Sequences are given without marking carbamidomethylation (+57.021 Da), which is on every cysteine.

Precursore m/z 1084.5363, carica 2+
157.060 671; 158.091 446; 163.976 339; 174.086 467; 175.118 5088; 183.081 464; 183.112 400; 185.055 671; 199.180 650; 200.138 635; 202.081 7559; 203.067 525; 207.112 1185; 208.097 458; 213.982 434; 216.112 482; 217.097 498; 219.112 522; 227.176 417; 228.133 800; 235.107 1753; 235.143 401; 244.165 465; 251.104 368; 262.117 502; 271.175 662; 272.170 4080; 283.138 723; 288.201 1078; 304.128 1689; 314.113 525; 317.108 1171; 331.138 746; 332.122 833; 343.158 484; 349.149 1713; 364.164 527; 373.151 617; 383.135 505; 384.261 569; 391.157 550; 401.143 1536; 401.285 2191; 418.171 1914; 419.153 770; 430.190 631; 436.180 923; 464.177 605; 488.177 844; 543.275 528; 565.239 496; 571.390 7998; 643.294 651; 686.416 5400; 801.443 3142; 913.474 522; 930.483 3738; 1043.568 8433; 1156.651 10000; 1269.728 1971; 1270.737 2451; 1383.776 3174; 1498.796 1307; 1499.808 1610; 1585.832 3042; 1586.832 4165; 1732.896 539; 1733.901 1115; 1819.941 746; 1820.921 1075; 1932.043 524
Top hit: SNFSFSDNIILEDDAVLLR, 0.99
Modifications: none; Chemical formula: C96H150N24O33; Monoisotopic mass: 2167.0797 Da; Precursor error: -10.0 ppm; Bonds covered: 16 of 18; Protein: GCN5-related N-acetyltransferase (Fjoh_2355, A5FHD6); Location: 4-22; Protein's organism: Flavobacterium johnsoniae
Explained peaks:
y10: 1156.651
y9: 1043.568
y5: 571.390
b2: 202.081
y6: 686.416
y1: 175.118
y14 isotope: 1586.832
y8: 930.483
y12: 1383.776
y7: 801.443
y14: 1585.832
y11 isotope: 1270.737
y3: 401.285
y11: 1269.728
b4-H2O: 418.171
int FS: 235.107
b3: 349.149
y13 isotope: 1499.808
y13: 1498.796
int FS-CO: 207.112
int SDN: 317.108
y15 isotope: 1733.901
y2: 288.201
b4: 436.180
b3-NH3: 332.122
int NI: 228.133
b4-NH3: 419.153
b3-H2O: 331.138
y16: 1819.941
b2-NH3: 185.055
y2-NH3: 271.175
int II-CO: 199.180
int NI-CO: 200.138
int SDNI: 430.190
int FSDN: 464.177
y3-NH3: 384.261
y15: 1732.896
int SD: 203.067
int NF: 262.117
int FS-H2O: 217.097
b5-H2O: 565.239
int DNI: 343.158
a2: 174.086
y1-NH3: 158.091
int II: 227.176

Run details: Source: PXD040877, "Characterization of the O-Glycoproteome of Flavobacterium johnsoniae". Sample organism: Flavobacterium johnsoniae UW101. Experimental condition: strain: UW101; material: soluble fraction; extract: SDS-PAGE gel bands, trypsin digest. Proteolysis was carried out with trypsin. Mass spectrometer used: Orbitrap Fusion Lumos.